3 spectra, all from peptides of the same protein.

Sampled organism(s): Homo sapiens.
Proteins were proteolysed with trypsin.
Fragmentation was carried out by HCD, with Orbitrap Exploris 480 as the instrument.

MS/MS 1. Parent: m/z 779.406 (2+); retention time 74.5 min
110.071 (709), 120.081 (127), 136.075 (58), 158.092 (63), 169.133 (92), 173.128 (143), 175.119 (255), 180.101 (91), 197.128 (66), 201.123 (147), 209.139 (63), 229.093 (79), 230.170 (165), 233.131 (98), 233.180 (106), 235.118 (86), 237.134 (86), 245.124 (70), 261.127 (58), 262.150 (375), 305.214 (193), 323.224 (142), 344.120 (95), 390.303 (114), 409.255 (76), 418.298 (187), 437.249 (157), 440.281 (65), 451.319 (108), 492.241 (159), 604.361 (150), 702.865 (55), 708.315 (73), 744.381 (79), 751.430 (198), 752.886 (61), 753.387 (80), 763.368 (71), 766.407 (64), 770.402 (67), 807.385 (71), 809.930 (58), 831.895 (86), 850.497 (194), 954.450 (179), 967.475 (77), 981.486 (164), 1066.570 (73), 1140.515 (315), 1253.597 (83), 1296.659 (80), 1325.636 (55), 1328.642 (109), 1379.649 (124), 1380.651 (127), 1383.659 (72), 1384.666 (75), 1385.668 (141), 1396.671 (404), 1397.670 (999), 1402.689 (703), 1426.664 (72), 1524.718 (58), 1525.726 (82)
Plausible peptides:
1. (tmtpro)-LGEFVSETESR, 99%
Annotation: {"immonium F": 120.081, "y1-NH3": 158.092, "y1": 175.119, "y2-NH3": 245.124, "y2": 262.150, "whole tag": 305.214, "a1": 390.303, "b1": 418.298, "y4": 492.241, "b3": 604.361, "y6": 708.315, "b4": 751.430, "prec-H2O²⁺": 770.402, "y7": 807.385, "b5": 850.497, "y8": 954.450, "b7": 1066.570, "y10": 1140.515, "b9": 1296.659}

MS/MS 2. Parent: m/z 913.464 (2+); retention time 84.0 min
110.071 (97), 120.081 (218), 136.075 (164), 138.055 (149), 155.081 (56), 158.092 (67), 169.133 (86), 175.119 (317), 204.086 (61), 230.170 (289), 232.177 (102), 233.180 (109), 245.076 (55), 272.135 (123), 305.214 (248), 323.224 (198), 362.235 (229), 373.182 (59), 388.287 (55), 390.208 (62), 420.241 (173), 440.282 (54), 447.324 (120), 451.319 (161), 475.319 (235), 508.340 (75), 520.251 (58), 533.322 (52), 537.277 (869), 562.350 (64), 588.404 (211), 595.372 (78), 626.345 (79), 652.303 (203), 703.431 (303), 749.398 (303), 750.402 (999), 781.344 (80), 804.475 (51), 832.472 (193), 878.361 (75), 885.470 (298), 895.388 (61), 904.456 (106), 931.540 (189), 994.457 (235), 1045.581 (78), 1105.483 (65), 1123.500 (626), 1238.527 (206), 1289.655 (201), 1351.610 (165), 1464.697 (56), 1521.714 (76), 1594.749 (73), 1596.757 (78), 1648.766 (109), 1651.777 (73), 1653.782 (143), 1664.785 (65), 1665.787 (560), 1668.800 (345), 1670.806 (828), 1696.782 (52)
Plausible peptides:
1. (tmtpro)-GLIDEVNQ(deam)DFTNR, 99%
Annotation: {"immonium F": 120.081, "y1-NH3": 158.092, "y1": 175.119, "internal-DE": 245.076, "y2-NH3": 272.135, "whole tag": 305.214, "b1": 362.235, "y3-NH3": 373.182, "y3": 390.208, "a2": 447.324, "b2": 475.319, "y4-NH3": 520.251, "y4": 537.277, "b3": 588.404, "y5": 652.303, "b4": 703.431, "y6": 781.344, "a5": 804.475, "b5": 832.472, "y7-NH3": 878.361, "y7": 895.388, "prec-H2O²⁺": 904.456, "b6": 931.540, "y8": 994.457, "b7": 1045.581, "y9-H2O": 1105.483, "y9": 1123.500, "y10": 1238.527, "b9": 1289.655, "y11": 1351.610, "y12": 1464.697}

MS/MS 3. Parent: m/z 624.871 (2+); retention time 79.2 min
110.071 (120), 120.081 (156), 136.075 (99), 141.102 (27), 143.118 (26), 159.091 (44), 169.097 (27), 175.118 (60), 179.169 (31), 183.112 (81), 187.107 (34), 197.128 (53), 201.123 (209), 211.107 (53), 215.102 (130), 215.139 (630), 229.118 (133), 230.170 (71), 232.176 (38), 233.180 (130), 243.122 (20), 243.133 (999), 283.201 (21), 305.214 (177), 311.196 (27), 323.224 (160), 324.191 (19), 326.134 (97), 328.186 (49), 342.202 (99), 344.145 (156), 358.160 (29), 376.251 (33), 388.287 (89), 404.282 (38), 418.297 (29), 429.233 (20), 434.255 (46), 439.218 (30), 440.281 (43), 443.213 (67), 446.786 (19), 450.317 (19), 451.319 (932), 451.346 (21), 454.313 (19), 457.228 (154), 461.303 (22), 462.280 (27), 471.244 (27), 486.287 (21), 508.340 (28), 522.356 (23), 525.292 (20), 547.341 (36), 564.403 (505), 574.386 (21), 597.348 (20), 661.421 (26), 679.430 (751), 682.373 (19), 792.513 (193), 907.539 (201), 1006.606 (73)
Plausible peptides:
1. LEVDIDIK(tmtpro), 99%
Annotation: {"internal-VD-CO": 187.107, "internal-EV-CO": 201.123, "internal-EV-H2O": 211.107, "internal-VD": 215.102, "a2": 215.139, "internal-EV": 229.118, "b2": 243.133, "whole tag": 305.214, "b3-H2O": 324.191, "internal-EVD-H2O": 326.134, "internal-VDI": 328.186, "b3": 342.202, "internal-EVD": 344.145, "a4": 429.233, "b4-H2O": 439.218, "internal-VDID": 443.213, "y1": 451.319, "b4": 457.228, "y2": 564.403, "y3-H2O": 661.421, "y3": 679.430, "y4": 792.513, "y5": 907.539, "y6": 1006.606}

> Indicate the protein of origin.
Fibrinogen alpha chain (FGA, P02671).

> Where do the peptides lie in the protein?
GLIDEVNQDFTNR (72-84), LEVDIDIK (169-176), LGEFVSETESR (537-547).

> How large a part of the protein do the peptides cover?
They account for 32 of the protein's 866 residues (4%).